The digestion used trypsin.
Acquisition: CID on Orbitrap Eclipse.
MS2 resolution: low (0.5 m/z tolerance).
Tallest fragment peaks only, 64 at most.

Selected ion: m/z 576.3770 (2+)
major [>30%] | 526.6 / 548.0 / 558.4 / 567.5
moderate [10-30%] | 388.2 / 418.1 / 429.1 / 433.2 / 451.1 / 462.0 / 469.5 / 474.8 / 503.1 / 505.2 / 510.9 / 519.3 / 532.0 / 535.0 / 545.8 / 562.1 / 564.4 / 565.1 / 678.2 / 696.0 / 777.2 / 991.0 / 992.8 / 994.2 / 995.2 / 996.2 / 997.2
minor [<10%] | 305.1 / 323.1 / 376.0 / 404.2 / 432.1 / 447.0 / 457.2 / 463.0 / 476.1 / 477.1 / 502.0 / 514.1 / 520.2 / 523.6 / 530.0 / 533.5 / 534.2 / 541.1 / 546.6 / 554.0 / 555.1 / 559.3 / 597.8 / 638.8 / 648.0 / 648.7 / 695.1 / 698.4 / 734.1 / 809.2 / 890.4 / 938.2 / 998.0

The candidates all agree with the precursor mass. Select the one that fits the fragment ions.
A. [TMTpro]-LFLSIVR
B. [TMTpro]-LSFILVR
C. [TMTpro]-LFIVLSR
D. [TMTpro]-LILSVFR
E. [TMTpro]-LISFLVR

Answer: C, [TMTpro]-LFIVLSR. Matched b and y ions by option: 5 for A, 3 for B, 7 for C, 2 for D and 3 for E.

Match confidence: highly likely, 90%
Identified fragments: y6 (734.1) | b1 (418.1) | b2 (565.1) | b3 (678.2) | b4 (777.2) | b5 (890.4) | y4-NH3 (457.2) | prec-H2O^2 (567.5)